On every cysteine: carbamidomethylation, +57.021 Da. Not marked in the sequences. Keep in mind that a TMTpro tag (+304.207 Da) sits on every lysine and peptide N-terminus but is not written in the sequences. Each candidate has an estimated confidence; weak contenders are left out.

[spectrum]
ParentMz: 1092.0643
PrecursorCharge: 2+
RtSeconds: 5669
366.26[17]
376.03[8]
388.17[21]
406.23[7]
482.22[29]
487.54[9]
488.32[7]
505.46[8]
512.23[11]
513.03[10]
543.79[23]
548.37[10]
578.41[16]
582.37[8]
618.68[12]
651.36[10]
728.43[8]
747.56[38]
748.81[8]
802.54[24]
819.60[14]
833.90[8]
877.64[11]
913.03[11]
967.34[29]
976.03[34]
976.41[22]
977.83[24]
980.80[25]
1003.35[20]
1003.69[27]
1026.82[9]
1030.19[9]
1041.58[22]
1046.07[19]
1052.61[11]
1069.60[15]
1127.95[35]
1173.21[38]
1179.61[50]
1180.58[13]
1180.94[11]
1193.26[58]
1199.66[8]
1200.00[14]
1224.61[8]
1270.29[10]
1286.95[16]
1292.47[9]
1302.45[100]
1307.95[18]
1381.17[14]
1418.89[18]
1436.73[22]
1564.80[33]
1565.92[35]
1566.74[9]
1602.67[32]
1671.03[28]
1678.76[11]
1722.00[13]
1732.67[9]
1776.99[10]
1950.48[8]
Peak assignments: y3 (482.22); y9 (1179.61); y12 (1564.80); y14 (1776.99); b1 (406.23); b2 (505.46); b3 (618.68); b4 (747.56); b6 (1003.69); b8 (1200.00); b2-18 (487.54); y9 M+1 (1180.58); y12 M+1 (1565.92)
Shortlist:
* TVIEQQPVLCEVFCR with an M+1 precursor, 0.40
* TVIEQ(+0.98)QPVLCEVFCR, 0.30
* TVIEQQ(+0.98)PVLCEVFCR, 0.10
Neutral mass: 2182.114 Da (M+1 peak)

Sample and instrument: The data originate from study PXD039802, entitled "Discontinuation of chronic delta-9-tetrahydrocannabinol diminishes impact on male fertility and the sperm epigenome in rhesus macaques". Derived from Macaca mulatta. Adult male rhesus macaques consumed daily THC edibles with stepwise dose increases, then stopped THC; each animal served as its own control. Seminal fluid was sampled before THC, at moderate and heavy THC doses, and after discontinuation, and compared by TMT quantitative proteomics. Sample conditions: run type: fraction series; material: seminal fluid; mixed conditions: pre-THC, moderate THC, heavy THC and post-discontinuation samples plus pooled reference. For digestion, trypsin was used. Tandem mass spectra were obtained on Orbitrap Fusion. The fragment scans are low resolution (about ±0.5 m/z).